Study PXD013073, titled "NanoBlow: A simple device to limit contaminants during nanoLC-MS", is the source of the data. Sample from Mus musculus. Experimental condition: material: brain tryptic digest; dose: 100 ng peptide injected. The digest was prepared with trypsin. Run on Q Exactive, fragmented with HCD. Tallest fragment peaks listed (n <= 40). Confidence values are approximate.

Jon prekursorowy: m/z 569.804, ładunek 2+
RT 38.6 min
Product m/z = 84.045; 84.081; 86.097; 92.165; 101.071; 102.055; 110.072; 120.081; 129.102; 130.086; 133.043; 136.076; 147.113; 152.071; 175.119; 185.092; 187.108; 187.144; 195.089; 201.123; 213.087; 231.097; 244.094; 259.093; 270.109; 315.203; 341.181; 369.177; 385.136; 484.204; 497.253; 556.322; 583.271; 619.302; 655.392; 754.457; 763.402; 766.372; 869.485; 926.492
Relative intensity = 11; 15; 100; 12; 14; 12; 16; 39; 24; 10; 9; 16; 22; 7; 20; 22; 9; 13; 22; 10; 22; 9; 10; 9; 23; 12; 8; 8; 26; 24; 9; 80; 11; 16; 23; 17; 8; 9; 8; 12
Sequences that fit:
* DPGDVVPVGQR 0.99
Formula: C48H79N15O17
Theoretical neutral mass: 1137.5778 Da
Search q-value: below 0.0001
Taxon: Mus musculus
Order taken from the database: D1-P2, P7-Q10
Peak annotations: 556.322 y5, 385.136 b4, 484.204 b5, 655.392 y6, 270.109 b3, 213.087 b2, 185.092 a2, 175.119 y1, 754.457 y7, 101.071 Imm-Q, 84.045 Imm-Q-NH3, 583.271 b6, 369.177 internal-PGDV, 869.485 y8